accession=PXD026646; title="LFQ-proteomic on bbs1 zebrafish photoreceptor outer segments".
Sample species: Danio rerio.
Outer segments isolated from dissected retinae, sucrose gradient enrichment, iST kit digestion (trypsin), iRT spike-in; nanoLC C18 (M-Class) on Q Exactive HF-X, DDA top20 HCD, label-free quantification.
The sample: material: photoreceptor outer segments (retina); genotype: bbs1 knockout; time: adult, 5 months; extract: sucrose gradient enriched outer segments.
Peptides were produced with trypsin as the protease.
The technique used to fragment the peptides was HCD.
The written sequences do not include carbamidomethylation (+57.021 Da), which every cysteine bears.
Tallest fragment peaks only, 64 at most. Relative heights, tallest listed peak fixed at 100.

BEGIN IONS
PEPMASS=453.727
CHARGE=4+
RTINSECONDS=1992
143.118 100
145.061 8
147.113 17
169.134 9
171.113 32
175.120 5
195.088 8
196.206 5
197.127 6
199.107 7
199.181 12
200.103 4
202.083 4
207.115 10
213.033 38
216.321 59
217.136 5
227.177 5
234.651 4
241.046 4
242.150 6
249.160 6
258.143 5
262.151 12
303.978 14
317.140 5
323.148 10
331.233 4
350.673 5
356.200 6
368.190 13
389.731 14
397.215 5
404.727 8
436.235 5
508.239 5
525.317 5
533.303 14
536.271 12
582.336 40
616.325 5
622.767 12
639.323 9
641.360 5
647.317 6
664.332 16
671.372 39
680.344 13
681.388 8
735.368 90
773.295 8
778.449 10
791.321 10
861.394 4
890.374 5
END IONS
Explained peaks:
y1 +K	147.113
y3 +AI	331.233
y4(2+) +H	234.651
y5 +G	525.317
y6 +G	582.336
y8 +PV	778.449
y8(2+)	389.731
y13(2+)	639.323
b2 +SG	145.061
b8	890.374
Assignment: SGVYQHMSGSPVGGHAIK, probability 99%
Mods: none
Elemental formula: C78H122N24O24S
Calculated monoisotopic mass: 1810.8785 Da
Bond coverage: 9 of 17
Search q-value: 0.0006
Protein match: Cathepsin B (ctsba, Q6PH75)
Residues: 263-280
Observed mass: 1810.879 Da
Residues the ladder does not order: S1-G2, V3-Q5, H6-S8, G9-S10, P11-V12, A16-I17